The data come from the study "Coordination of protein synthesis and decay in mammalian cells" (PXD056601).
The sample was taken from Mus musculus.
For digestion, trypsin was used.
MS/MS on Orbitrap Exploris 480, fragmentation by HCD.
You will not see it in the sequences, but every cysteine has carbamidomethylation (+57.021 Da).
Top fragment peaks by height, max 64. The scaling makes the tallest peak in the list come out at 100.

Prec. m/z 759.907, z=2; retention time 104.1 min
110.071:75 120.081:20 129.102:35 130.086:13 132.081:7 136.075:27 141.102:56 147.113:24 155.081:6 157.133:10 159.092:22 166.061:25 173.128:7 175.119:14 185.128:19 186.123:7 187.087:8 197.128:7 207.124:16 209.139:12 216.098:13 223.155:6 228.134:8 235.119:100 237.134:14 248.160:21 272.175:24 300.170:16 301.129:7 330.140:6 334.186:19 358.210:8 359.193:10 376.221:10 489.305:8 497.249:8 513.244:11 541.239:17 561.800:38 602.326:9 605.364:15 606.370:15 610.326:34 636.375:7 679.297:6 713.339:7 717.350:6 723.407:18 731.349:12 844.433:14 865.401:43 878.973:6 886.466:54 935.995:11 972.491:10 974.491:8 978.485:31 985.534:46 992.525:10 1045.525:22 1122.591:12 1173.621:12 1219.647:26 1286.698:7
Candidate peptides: {"IWPHVYSFLQTK": "99%"}
PTMs: none
Molecular formula: C75H107N17O17
Calculated monoisotopic mass: 1517.8031 Da
Explained intensity: 61%
Source protein: GTP:AMP phosphotransferase AK3, mitochondrial (Ak3, Q9WTP7)
Neutral mass: 1517.799 Da
Order not fixed by the main ion series: I1-W2
Explained peaks:
147.113 y1+
248.160 y2+
376.221 y3+
489.305 y4+
636.375 y5+
723.407 y6+
886.466 y7+
985.534 y8+
1122.591 y9+
561.800 y9++
1219.647 y10+
610.326 y10++
300.170 b2+
129.102 y1-H2O+
130.086 y1-NH3+
358.210 y3-H2O+
359.193 y3-NH3+
272.175 a2+
207.124 internal PH-CO
209.139 internal HV-CO
235.119 internal PH
237.134 internal HV
334.186 internal PHV
497.249 internal PHVY
731.349 internal PHVYSF
110.071 H immonium
120.081 F immonium
136.075 Y immonium
159.092 W immonium